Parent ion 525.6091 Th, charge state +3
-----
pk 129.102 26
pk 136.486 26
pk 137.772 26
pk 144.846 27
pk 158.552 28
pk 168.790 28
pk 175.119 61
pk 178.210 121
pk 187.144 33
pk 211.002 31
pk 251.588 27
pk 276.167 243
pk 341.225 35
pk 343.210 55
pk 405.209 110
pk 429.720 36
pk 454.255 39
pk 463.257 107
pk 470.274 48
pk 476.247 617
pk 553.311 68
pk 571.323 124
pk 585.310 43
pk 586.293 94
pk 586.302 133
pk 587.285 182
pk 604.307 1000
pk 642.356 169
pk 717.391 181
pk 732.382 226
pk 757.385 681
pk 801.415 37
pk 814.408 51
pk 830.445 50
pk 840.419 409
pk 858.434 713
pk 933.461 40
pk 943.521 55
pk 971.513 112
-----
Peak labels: y1 +R 175.119; y2 +T 276.167; y3 +E 405.209; y4 +A 476.247; y5 +Q 604.307; y6 +L 717.391; y8 +DT 933.461; b4 470.274; b5 +T 571.323; b6 +A 642.356; b7 +D 757.385; b8 +T 858.434; b8^2+ 429.720; b9 +L 971.513; y5-H2O 586.293; y5-NH3 587.285; y7-NH3 801.415; b5-H2O 553.311; b8-H2O 840.419; a9 943.521
Match: RLEATADTLQAETR
Est. probability: 99%
Modifications: none | Share of listed intensity explained: 82% | Bonds covered: 10 of 13 | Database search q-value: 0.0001 | Source protein: non-specific serine/threonine protein kinase (LOC113503141, A0A7E5WKW3) | Taxon: Trichoplusia ni | Observed mass: 1573.805 Da | Stretches of unproven order: R1-A4

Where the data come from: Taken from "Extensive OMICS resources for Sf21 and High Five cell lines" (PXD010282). Species listed for the study: Spodoptera frugiperda and Trichoplusia ni. Protease for the digest: trypsin. Fragments with a clear isotope pattern were recalculated as singly charged ions.